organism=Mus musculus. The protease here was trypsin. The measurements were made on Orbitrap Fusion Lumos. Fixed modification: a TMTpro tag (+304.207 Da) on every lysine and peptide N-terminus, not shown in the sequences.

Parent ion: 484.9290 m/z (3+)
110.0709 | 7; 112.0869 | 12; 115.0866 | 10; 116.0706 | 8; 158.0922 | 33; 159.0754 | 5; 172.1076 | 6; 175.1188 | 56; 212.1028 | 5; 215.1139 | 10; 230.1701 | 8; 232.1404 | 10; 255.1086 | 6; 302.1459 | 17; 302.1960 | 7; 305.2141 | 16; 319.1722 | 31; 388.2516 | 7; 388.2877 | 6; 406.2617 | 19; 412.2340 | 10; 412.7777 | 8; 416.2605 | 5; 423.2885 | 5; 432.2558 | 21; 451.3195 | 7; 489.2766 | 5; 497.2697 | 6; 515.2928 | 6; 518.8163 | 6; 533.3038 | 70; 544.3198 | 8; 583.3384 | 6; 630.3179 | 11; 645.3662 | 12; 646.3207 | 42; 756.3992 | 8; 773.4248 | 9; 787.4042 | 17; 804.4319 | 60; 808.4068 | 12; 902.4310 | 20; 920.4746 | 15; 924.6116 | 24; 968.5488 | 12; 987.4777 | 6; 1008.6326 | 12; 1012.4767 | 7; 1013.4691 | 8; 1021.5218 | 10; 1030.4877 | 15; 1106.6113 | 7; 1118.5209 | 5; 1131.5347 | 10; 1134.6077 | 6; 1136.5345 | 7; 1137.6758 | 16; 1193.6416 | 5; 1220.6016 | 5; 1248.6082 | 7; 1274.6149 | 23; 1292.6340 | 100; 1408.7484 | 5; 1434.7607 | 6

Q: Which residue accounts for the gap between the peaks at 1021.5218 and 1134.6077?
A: A difference of 113.0859 is observed; it matches leucine or isoleucine (L/I), residue mass 113.0841.

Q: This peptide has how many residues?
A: Residues: 10.

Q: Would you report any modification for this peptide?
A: Nope.

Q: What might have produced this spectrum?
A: TQDRDTLSGR
Confidence: high

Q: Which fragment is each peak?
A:
y5: 533.30
y7: 804.43
y1: 175.12
y1-NH3: 158.09
y3: 319.17
y4: 432.26
y8-NH3: 902.43
b1: 406.26
y7-NH3: 787.40
y3-NH3: 302.15
whole tag: 305.21
b5: 920.47
y9-NH3: 1030.49
imm R-NH3: 112.09
y6-H2O: 630.32
b6: 1021.52
y2-NH3: 215.11
y2: 232.14
a7: 1106.61
y5-H2O: 515.29
b7: 1134.61

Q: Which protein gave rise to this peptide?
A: F-box only protein 50 (Nccrp1, G3X9C2), residues 4 to 13.